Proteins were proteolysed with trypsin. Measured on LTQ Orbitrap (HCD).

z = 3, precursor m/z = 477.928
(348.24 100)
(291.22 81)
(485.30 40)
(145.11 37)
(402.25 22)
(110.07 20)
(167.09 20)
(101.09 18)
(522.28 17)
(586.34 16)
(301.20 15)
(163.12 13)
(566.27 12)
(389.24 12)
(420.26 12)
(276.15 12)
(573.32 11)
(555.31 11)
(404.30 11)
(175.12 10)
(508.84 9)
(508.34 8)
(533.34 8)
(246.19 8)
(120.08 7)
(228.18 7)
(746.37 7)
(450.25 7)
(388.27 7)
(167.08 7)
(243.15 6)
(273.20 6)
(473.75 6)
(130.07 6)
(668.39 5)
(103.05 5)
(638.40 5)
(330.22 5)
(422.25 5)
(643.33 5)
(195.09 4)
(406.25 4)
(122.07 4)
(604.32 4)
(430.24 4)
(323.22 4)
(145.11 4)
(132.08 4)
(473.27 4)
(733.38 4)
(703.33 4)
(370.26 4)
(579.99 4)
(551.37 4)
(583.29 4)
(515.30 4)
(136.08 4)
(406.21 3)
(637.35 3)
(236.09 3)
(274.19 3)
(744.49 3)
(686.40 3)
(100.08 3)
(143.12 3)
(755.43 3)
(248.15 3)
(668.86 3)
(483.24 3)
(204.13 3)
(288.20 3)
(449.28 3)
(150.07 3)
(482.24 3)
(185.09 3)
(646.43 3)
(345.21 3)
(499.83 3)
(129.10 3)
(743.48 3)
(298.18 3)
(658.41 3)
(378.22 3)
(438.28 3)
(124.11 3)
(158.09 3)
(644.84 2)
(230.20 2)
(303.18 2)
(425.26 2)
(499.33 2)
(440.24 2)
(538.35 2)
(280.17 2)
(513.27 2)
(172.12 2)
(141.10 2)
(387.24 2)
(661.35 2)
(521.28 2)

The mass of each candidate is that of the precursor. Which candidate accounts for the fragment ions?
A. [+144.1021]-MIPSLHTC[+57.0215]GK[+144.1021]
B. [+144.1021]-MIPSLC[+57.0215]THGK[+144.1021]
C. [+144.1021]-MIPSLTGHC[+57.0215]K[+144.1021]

Selected: B, [+144.1021]-MIPSLC[+57.0215]THGK[+144.1021]. b and y ions matched to peaks: 10 for A, 13 for B and 9 for C.

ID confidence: 0.99
Annotation:
imm. H	110.07
whole tag	145.11
internal-PS-H2O	167.08
internal-HG-CO	167.09
internal-PS	185.09
internal-HG	195.09
y3^2+	243.15
a1	248.15
y1-H2O	273.20
y1-NH3	274.19
b1	276.15
internal-IPS-H2O	280.17
y1	291.22
internal-IPS	298.18
y2-H2O	330.22
y2	348.24
b2	389.24
y6^2+	430.24
y7^2+	473.75
y3	485.30
y8-H2O^2+	513.27
y8^2+	522.28
b4-H2O	555.31
b4	573.32
y4	586.34
a5	658.41
b5-H2O	668.39
b5	686.40
y5	746.37